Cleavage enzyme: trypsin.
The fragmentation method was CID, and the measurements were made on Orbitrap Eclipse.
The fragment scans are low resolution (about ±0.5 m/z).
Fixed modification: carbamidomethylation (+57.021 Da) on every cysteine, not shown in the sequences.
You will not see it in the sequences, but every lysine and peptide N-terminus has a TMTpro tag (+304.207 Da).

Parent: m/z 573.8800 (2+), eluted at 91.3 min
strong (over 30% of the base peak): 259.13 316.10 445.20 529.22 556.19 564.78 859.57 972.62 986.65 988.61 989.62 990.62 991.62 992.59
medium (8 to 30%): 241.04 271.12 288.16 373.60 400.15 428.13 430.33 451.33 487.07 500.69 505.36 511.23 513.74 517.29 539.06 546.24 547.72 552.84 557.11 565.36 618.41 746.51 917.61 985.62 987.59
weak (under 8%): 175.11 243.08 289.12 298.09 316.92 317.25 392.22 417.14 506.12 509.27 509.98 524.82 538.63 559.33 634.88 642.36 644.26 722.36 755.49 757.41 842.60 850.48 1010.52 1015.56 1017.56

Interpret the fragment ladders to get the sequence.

Given a precursor m/z of 573.8800 and a charge of 2+, the neutral mass equals 1145.745 Da.

y ladder, read from the C-terminal end, beginning with water plus a proton (19.018):
y1 175.11: +156.09 = R
y2 288.16: +113.05 = L/I
y4 529.22: +241.06 = a gap, perhaps L/I + Q
y5 642.36: +113.14 = L/I
y6 755.49: +113.13 = L/I
Whole peptide (MH+) minus the last y ion: 391.26 = S with the terminal +304.21

Stepping through the b ions from the N-terminus, beginning from a proton (1.007):
b1 392.22: +391.21 = S with the terminal +304.21
b2 505.36: +113.14 = L/I
b3 618.41: +113.05 = L/I
b4 746.51: +128.10 = Q
b5 859.57: +113.06 = L/I
b6 972.62: +113.05 = L/I
Step from the last b ion to MH+ less water: 156.12 = R

The sequence assigned to this spectrum is SILQLLR, and its computed mass is 1145.746 Da. The ladders do not distinguish L from I.

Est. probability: 99%
Annotated peaks:
175.11 → y_1
271.12 → y_2-17
288.16 → y_2
392.22 → b_1
505.36 → b_2
529.22 → y_4
564.78 → precursor-18^2+
618.41 → b_3
642.36 → y_5
746.51 → b_4
755.49 → y_6
842.60 → b_5-17
859.57 → b_5
972.62 → b_6